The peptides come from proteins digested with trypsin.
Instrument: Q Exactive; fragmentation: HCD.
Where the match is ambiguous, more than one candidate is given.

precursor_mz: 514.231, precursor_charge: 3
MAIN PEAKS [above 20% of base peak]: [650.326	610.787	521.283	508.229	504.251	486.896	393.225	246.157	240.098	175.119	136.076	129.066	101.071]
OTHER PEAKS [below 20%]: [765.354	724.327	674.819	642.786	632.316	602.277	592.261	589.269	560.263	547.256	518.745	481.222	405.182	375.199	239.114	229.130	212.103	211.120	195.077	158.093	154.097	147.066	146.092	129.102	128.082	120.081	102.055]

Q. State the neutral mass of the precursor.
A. 1539.671 Da, found by subtracting 1.00728 from the m/z and multiplying the difference by 3.

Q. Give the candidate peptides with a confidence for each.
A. QQTM[Oxidation]RDDEQFAR - 0.99

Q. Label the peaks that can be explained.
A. y1 175.119; y2 246.157; y3 393.225; y4 521.283; y5 650.326; y6 765.354; y8++ 518.745; y9++ 592.261; y10++ 642.786; y1-NH3 158.093; y5-H2O 632.316; y9-CH4SO++ 560.263; y10-CH4SO++ 610.787; b2-H2O 239.114; b2-NH3 240.098; a1 101.071; a2 229.130; precursor-H2O+++ 508.229; E immonium 102.055; F immonium 120.081

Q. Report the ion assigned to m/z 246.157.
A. Peak m/z 246.157 -> y2: the last 2 residues (AR), charge 1+.

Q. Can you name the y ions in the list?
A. y1, y2, y3, y4, y5, y6, y8, y9 and y10.

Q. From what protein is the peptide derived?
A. Smr domain-containing protein (Dmel\CG7139, Q9XZ11), residues 629 to 640 (shared; other genes: 1).